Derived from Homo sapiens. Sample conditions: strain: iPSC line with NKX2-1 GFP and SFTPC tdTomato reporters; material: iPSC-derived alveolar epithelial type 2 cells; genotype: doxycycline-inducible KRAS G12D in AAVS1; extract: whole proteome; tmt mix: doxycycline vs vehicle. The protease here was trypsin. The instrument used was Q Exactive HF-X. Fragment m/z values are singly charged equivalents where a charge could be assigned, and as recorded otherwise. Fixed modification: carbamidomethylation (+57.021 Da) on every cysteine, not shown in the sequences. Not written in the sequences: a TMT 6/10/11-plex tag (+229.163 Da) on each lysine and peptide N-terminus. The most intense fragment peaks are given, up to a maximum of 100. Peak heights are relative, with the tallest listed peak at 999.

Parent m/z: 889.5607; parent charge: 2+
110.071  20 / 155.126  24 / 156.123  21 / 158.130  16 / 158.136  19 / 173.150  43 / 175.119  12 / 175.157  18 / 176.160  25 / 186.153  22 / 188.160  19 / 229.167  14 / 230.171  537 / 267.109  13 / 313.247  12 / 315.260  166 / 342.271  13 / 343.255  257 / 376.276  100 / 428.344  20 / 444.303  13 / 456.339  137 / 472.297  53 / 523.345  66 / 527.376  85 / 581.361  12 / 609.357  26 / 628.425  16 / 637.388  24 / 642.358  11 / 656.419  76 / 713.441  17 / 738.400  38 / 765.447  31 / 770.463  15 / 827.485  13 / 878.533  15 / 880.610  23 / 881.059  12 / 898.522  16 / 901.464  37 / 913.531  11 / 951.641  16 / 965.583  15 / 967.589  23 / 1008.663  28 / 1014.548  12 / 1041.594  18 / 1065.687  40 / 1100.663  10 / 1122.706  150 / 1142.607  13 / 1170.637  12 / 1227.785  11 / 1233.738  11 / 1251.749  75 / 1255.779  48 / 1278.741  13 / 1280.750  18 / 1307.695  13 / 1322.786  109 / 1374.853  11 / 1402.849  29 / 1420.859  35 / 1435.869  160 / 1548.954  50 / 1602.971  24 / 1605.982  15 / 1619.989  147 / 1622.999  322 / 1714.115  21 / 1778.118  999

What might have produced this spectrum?
ILAEGGGAKFK
Assignment confidence: very high
Close rivals: nothing close

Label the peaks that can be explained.
p+ 1778.118, whole tag 230.171, b1+ 343.255, a1+ 315.260, y10+ 1435.869, y7+ 1122.706, b2+ 456.339, y9+ 1322.786, y1+ 376.276, b3+ 527.376, b4+ 656.419, y8+ 1251.749, y2+ 523.345, b9+ 1255.779, y6+ 1065.687, b10+ 1402.849, y5+ 1008.663, y3+ 880.610, a2+ 428.344, b5+ 713.441, b8+ 898.522, a4+ 628.425, y4+ 951.641, b6+ 770.463, b7+ 827.485, a10+ 1374.853, a9+ 1227.785, y8-H2O+ 1233.738

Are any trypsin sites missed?
Yes, 1: after K9.